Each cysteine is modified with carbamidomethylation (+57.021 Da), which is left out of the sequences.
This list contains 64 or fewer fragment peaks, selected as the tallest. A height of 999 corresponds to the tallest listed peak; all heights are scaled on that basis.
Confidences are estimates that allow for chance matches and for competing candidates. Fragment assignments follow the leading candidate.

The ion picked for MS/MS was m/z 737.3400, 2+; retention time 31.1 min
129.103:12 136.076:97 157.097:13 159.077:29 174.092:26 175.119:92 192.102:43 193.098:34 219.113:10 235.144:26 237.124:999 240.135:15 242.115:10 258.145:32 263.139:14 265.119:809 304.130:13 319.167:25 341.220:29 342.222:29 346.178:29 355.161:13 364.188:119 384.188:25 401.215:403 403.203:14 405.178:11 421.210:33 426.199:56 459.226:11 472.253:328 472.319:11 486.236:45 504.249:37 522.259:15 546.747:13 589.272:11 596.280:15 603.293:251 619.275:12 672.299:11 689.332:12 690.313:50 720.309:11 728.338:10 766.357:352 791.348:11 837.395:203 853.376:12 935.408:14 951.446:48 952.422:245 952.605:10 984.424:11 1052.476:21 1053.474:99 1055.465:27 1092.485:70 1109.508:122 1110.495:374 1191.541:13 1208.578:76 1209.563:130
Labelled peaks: 175.119 (y1); 401.215 (y3); 472.253 (y4); 603.293 (y5); 766.357 (y6); 837.395 (y7); 952.422 (y8); 1053.474 (y9); 1110.495 (y10); 1209.563 (y11); 265.119 (b2); 364.188 (b3); 421.210 (b4); 522.259 (b5); 384.188 (y3-NH3); 1092.485 (y10-H2O); 546.747 (y10-H2O 2+); 1191.541 (y11-H2O); 596.280 (y11-H2O 2+); 346.178 (b3-H2O); 403.203 (b4-H2O); 504.249 (b5-H2O); 619.275 (b6-H2O); 690.313 (b7-H2O); 853.376 (b8-H2O); 984.424 (b9-H2O); 237.124 (a2); 728.338 (precursor-H2O 2+); 129.103 (internal-VG-CO); 157.097 (internal-VG); 159.077 (internal-GT); 235.144 (internal-YV-CO); 240.135 (internal-VGT-H2O); 258.145 (internal-VGT); 263.139 (internal-YV); 136.076 (imm Y)
First choice: TYVGTN[Deamidated]AYMAPER 99%
Theoretical neutral mass: 1472.6606 Da
Error: +3.3 ppm
Bonds covered: 10 of 12
Neutral mass: 1472.665 Da
Order taken from the database: T1-Y2, P11-E12

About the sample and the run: Sample origin: Homo sapiens. Proteolytic enzyme: trypsin. Which fragmentation method? HCD.